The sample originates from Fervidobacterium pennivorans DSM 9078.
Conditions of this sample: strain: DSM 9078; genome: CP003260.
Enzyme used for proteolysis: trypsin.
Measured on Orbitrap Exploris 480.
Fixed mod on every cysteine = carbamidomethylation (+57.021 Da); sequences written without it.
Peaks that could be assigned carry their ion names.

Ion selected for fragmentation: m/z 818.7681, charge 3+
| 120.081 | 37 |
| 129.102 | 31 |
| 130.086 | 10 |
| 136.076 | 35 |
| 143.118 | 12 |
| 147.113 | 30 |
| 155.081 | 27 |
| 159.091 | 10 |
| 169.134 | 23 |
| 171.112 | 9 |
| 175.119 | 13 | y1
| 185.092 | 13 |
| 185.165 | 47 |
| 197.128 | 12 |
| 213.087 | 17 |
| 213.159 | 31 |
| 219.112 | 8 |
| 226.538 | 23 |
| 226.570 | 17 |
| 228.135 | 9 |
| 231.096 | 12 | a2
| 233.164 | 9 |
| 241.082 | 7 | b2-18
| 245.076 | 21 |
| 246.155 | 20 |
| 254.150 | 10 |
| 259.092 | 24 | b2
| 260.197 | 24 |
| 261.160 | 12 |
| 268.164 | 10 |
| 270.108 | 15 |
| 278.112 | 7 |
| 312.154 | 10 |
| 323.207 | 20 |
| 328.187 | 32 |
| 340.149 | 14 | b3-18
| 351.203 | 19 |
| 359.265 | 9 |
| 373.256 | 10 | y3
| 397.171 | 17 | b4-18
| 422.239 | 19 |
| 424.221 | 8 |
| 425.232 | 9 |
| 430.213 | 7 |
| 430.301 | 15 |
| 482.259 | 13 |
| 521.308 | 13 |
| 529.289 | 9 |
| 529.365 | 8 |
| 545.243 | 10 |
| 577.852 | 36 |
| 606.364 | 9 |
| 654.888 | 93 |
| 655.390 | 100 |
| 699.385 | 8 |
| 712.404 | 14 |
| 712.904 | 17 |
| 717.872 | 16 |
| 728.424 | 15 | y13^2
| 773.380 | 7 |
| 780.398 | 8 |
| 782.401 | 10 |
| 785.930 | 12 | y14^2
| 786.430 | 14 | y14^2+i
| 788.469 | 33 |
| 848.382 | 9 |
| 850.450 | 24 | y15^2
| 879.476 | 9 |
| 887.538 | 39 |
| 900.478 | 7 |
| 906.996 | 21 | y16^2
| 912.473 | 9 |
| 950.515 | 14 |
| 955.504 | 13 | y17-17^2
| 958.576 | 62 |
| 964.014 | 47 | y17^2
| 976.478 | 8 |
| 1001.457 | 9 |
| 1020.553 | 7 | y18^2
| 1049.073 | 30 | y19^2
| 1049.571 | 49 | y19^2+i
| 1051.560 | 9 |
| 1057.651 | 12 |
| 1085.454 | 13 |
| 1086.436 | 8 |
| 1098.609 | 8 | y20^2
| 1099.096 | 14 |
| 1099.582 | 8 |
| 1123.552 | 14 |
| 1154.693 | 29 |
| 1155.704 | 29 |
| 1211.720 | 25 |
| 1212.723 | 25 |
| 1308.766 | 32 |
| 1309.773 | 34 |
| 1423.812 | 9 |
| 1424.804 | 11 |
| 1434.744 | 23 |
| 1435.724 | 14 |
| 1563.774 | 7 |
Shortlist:
  EEVGINLEDLTLQDLGRADVVR, highly likely
Chemical formula: C104H176N30O38
Calculated mass: 2453.2762 Da
Mass error: +2.6 ppm
Matched intensity: 18%
Bonds covered: 10 of 21
Species: Fervidobacterium pennivorans
Neutral mass: 2453.282 Da
Specificity: one end was not made by the enzyme
Residues the ladder does not order: L10-D19